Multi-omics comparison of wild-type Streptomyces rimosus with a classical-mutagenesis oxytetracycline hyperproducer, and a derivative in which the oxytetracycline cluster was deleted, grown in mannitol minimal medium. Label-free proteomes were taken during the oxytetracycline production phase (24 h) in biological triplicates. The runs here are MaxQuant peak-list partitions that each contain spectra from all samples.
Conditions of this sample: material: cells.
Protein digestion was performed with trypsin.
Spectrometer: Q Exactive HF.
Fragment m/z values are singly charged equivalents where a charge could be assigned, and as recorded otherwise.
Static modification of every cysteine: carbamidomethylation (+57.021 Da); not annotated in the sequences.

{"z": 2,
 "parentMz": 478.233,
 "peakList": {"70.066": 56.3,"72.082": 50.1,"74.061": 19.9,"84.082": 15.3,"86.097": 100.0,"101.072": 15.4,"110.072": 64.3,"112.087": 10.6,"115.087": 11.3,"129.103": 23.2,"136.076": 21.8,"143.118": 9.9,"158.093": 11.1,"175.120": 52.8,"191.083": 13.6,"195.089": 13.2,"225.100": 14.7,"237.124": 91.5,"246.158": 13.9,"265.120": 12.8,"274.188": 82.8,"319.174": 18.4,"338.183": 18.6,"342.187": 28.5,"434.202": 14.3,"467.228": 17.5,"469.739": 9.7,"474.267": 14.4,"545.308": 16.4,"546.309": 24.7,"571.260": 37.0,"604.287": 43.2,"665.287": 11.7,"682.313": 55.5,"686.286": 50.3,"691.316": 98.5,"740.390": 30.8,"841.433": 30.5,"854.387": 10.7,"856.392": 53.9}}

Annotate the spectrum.
Imm-V at 72.082, Imm-L/I at 86.097, Imm-H at 110.072, Imm-R-NH3 at 112.087, a2 at 129.103, y1-NH3 at 158.093, y1 at 175.120, y3 at 319.174, y4 at 434.202, y5 at 571.260, y6 at 686.286, y8 at 856.392

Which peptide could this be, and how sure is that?
VGIDHDGSR
Assignment confidence: 99%

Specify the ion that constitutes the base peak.
The peak at m/z 86.097 is Imm-L/I: the immonium ion of leucine or isoleucine.

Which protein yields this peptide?
FAD-dependent urate hydroxylase (hpxO7, A0ABY3ZE35), residues 44 to 52.

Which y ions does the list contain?
y1, y3, y4, y5, y6 and y8.

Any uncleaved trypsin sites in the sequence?
Zero.